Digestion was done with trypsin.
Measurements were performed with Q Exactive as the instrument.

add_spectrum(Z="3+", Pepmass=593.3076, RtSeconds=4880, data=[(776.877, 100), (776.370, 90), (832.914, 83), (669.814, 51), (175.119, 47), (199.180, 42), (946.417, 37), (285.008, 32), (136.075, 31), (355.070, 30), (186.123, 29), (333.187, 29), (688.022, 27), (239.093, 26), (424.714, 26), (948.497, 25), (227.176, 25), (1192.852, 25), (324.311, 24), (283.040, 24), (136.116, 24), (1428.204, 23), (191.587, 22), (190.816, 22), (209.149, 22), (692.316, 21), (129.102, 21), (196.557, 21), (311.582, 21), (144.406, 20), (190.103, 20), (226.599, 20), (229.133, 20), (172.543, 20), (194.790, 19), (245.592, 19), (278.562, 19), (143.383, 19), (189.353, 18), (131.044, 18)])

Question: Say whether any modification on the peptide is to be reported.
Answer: Nope.

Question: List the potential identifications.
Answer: ILNVFEVDRETEGTR 99%

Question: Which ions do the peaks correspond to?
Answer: 175.12 y1, 199.18 a2, 227.18 b2, 333.19 y3, 424.71 y7^2+, 669.81 y11^2+, 692.32 y6, 776.37 y13^2+, 776.88 y13^2+ iso1, 832.91 y14^2+, 946.42 y8-17

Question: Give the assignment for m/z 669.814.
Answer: The peak at m/z 669.814 belongs to y11^2+, i.e. the last 11 residues (FEVDRETEGTR), charge 2+.

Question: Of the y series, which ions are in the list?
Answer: y1, y3, y6, y7, y11, y13 and y14.

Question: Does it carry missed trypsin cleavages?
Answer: Yes, 1: after R9.